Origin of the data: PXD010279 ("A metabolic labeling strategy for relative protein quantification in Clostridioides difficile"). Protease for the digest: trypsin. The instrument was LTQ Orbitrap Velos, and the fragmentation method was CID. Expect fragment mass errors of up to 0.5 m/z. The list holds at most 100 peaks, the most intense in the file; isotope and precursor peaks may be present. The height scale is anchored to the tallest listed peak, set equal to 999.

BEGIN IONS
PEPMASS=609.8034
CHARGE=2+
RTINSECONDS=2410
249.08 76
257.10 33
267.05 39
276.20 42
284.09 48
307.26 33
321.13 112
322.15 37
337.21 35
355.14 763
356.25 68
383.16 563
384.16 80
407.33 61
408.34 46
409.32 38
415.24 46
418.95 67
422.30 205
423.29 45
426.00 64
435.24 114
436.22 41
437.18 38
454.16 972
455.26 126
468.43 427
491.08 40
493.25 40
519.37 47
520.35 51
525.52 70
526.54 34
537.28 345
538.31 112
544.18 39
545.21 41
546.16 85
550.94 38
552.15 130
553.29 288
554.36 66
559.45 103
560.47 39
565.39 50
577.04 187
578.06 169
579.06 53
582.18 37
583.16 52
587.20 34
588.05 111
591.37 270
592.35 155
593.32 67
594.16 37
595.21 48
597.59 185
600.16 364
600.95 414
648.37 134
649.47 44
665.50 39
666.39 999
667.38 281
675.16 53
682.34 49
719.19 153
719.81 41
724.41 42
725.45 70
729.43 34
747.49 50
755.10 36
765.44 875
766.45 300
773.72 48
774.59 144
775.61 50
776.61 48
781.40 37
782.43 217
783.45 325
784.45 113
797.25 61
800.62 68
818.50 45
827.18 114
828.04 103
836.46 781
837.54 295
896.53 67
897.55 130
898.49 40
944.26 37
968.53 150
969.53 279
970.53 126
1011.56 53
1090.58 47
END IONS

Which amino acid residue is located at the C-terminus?
Lysine, i.e. K.

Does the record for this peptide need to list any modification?
Yes. Present: cyclisation to pyroglutamate on the N-terminus.

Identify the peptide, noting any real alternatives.
1. [Gln->pyro-Glu]-QGDVAVEDFKK	confident, 99%

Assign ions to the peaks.
267.05 [b3-17], 284.09 [b3], 355.14 [a4], 383.16 [b4], 384.16 [b4 M+1], 422.30 [y3], 423.29 [y3 M+1], 454.16 [b5], 455.26 [b5 M+1], 468.43 [y8^2], 519.37 [y4-18], 520.35 [y4-17], 537.28 [y4], 538.31 [y4 M+1], 553.29 [b6], 600.95 [precursor-18^2], 648.37 [y5-18], 649.47 [y5-18 M+1], 666.39 [y5], 667.38 [y5 M+1], 682.34 [b7], 747.49 [y6-18], 765.44 [y6], 766.45 [y6 M+1], 797.25 [b8], 818.50 [y7-18], 836.46 [y7], 837.54 [y7 M+1], 1090.58 [y10-17]

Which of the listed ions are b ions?
b3, b4, b5, b6, b7 and b8.